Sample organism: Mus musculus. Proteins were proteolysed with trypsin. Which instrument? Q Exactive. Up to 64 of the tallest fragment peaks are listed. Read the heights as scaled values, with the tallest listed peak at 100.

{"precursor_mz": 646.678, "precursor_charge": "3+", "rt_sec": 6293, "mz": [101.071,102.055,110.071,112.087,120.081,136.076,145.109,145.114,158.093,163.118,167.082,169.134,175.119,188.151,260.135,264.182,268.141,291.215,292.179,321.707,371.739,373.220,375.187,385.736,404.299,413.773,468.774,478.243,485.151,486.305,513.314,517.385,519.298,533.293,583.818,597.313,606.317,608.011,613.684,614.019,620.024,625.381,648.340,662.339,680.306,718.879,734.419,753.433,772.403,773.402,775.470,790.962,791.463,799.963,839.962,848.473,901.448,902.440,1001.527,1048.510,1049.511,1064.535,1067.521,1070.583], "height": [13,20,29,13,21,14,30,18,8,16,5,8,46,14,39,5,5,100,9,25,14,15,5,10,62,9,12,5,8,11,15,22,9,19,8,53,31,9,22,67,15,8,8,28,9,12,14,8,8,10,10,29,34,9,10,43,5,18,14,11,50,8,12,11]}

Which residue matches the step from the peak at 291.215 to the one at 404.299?
The residue matching the gap of 113.084 is leucine or isoleucine (L/I), residue mass 113.084.

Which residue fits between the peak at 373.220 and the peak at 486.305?
The peaks are 113.085 apart, matching leucine or isoleucine (L/I) with residue mass 113.084.

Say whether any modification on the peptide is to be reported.
Yes. Mods: an iTRAQ 4-plex tag on the N-terminus, phosphorylation on S7 and an iTRAQ 4-plex tag on K13.

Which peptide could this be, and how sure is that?
[iTRAQ4plex]-DIIRQPS[Phospho]EEEIIK[iTRAQ4plex] (99%)

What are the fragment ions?
immonium Q at 101.071; immonium E at 102.055; immonium R-NH3 at 112.087; cleaved tag at 145.109; b1 at 260.135; y1 at 291.215; b4²⁺ at 321.707; b2 at 373.220; b5²⁺ at 385.736; y2 at 404.299; b7-H3PO4²⁺ at 468.774; b3 at 486.305; y3 at 517.385; b8-H3PO4²⁺ at 533.293; p-H3PO4³⁺ at 614.019; b4-NH3 at 625.381; b10-H3PO4²⁺ at 662.339; b11-H3PO4²⁺ at 718.879; y11-H3PO4²⁺ at 734.419; b5-NH3 at 753.433; y5 at 775.470; y12-H3PO4²⁺ at 790.962; y12-H3PO4²⁺ 13C at 791.463; y8-H3PO4 at 1070.583

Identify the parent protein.
Astrocytic phosphoprotein PEA-15 (Pea15, Q62048), residues 110 to 122.

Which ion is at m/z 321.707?
It is b4²⁺ at m/z 321.707: the first 4 residues (DIIR), charge 2+.

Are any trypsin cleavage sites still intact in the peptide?
1 skipped, after R4.